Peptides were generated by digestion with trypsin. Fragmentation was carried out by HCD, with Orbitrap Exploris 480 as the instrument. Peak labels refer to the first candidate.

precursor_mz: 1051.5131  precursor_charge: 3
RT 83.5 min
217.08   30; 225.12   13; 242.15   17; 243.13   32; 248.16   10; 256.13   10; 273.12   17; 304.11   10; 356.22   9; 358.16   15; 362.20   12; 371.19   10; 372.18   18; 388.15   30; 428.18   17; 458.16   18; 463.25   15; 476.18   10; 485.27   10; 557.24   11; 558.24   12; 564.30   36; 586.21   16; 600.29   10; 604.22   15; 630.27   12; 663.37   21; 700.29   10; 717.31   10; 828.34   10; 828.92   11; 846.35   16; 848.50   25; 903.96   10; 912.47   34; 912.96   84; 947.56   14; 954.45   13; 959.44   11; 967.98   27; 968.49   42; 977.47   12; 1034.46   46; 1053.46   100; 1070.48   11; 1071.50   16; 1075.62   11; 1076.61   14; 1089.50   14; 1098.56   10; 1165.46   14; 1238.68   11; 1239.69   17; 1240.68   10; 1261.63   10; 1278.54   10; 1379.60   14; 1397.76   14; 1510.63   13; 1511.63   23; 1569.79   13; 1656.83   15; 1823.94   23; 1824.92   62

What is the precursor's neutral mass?
Result 3151.517 Da; calc: (m/z − 1.00728) × 3.

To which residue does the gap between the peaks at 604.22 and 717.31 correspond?
Taking the difference yields 113.09, in agreement with leucine or isoleucine (L/I), residue mass 113.08.

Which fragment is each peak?
248.16 -> y2 +TK | 362.20 -> y3 +N | 463.25 -> y4 +T | 564.30 -> y5 +T | 663.37 -> y6 +V | 848.50 -> y7 +K[Carbamidomethyl] | 947.56 -> y8 +V | 1075.62 -> y9 +Q | 1238.68 -> y10 +Y | 1823.94 -> y17 | 912.47 -> y17^2 | 217.08 -> b2 +SE | 304.11 -> b3 +S | 604.22 -> b6 +GQD | 717.31 -> b7 +L | 846.35 -> b8 +E | 959.44 -> b9 +I | 903.96 -> y17-NH3^2 | 967.98 -> y18-NH3^2 | 586.21 -> b6-H2O | 700.29 -> b7-NH3 | 828.34 -> b8-H2O | 1070.48 -> b10-H2O | 256.13 -> internal PAS | 273.12 -> internal SGQ | 356.22 -> internal LEI | 358.16 -> internal DLE | 371.19 -> internal EIQ | 372.18 -> internal EIE | 388.15 -> internal SGQD | 428.18 -> internal PASGD | 968.49 -> y18-NH3^2 iso1 | 1076.61 -> y9 iso1

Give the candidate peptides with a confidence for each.
SESGQDLEIEIQPASGDSAYQVK[Carbamidomethyl]VTTNTK [90%]

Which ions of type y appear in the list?
y2, y3, y4, y5, y6, y7, y8, y9, y10 and y17.

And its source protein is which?
Vitellogenin (VG, Q27309), residues 1511 to 1539; number of other genes with the same peptide: 1.